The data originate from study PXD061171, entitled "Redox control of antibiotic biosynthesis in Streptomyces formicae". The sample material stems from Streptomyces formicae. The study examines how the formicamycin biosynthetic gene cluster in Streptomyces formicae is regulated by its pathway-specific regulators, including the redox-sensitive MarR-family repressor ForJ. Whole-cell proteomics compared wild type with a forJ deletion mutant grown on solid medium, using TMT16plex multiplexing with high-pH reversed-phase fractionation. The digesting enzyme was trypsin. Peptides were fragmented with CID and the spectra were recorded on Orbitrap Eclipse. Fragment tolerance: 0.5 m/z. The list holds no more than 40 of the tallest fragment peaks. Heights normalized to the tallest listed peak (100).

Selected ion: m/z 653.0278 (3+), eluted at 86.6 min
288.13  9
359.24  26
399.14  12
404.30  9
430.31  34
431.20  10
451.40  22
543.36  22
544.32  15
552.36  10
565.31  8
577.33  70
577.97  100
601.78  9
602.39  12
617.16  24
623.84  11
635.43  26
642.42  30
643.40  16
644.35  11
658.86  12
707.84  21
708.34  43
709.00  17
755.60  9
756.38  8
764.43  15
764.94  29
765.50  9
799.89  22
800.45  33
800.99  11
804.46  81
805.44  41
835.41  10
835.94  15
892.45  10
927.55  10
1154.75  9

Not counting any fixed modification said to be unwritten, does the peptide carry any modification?
Yes, record a TMTpro tag on the N-terminus.

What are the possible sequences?
- (+304.21)-VGNGGDPEGDIVLAALR (prob. 0.99)

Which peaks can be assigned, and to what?
  288.13 y2
  359.24 y3
  404.30 b1
  430.31 y4
  431.20 y4 M+1
  451.40 b7^2
  543.36 y5
  577.33 y11^2
  601.78 b10^2
  642.42 y6
  643.40 y6 M+1
  708.34 b12^2
  755.60 y7
  764.43 b13^2
  799.89 b14^2
  804.46 b6
  805.44 b6 M+1
  835.94 b15^2
  892.45 b16^2
  927.55 y9